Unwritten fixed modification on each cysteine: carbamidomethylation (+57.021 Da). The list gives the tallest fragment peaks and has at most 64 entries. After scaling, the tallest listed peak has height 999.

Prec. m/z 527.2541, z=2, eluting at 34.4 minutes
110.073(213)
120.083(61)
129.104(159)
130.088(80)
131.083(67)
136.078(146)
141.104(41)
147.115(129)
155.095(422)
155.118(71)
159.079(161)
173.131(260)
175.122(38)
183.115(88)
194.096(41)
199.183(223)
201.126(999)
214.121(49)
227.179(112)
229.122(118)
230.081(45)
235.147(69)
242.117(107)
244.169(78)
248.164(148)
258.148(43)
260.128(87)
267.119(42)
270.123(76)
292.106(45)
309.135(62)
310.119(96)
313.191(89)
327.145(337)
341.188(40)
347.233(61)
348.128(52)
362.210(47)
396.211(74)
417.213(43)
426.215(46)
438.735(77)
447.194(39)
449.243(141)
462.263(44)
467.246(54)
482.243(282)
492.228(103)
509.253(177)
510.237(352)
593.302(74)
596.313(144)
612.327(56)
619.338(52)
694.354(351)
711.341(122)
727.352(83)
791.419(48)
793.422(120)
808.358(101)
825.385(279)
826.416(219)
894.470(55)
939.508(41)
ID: DLNDFSNTK
How sure: near certain
Next best: nothing close
Mods: none; Formula: C44H68N12O18; Calculated monoisotopic mass: 1052.4775 Da; Protein match: Site-specific integrase (CKN69_00785, A0A5F0MQS0); Location: 233-241; Neutral mass: 1052.494 Da; Residues whose order the peaks leave open: D1-L2
Fragment ions:
* 201.126 = a2
* 825.385 = y7
* 129.104 = y1-H2O
* 248.164 = y2
* 596.313 = y5
* 449.243 = y4
* 147.115 = y1
* 711.341 = y6
* 229.122 = b2
* 808.358 = y7-NH3
* 130.088 = y1-NH3
* 120.083 = F immonium
* 362.210 = y3
Likely co-fragmented peptide: TGTVTMDVTK (2+, m/z 526.78): b2 159.079, b3 260.128, y3 347.233, y4 462.263, y5 593.302, y6 694.354, y7 793.422, y8 894.470

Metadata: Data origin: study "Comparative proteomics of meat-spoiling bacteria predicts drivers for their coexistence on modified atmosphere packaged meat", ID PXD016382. The sample: material: bacterial cells; medium: meat simulation medium; time: exponential growth phase. The peptides result from digestion with trypsin. These are HCD spectra acquired on Q Exactive HF-X.